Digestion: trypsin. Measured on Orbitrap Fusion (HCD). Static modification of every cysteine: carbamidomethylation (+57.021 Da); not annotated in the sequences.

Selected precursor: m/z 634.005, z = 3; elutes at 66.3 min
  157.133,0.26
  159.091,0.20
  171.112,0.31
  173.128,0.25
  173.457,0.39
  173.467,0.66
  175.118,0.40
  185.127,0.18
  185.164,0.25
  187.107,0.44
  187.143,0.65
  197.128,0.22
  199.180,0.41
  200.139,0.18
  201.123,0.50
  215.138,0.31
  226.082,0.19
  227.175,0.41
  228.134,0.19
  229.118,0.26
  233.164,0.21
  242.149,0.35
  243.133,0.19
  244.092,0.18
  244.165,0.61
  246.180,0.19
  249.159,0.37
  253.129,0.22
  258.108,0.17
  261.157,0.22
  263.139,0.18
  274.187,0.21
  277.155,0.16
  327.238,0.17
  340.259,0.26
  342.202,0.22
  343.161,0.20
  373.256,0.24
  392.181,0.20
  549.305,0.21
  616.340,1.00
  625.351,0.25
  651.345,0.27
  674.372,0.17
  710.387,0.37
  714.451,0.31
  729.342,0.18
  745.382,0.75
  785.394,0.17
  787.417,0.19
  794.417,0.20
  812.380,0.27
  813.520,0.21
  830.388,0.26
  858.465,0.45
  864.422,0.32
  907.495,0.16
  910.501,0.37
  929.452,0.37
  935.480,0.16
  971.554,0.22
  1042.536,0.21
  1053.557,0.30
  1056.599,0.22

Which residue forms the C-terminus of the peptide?
R (arginine).

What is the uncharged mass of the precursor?
First m/z − 1.00728, then × 3: 1898.993 Da.

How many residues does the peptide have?
19 residues long.

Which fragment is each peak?
ion	m/z
y1 +R	175.118
y2 +V	274.187
y3 +V	373.256
y6 +GAD	616.340
y7 +E	745.382
y8 +L	858.465
y9 +L	971.554
y15++	787.417
b8	729.342
b9 +T	830.388
b10 +V	929.452
b11 +L	1042.536
b9-H2O	812.380
a2	171.112
a3	242.149
int(GAD)	244.092
int(EGA)	258.108
int(GADV)	343.161

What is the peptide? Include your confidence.
TPAGTTAETVLLEGADVVR [0.99]

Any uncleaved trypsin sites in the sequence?
No.

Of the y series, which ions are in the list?
y1, y2, y3, y6, y7, y8, y9 and y15.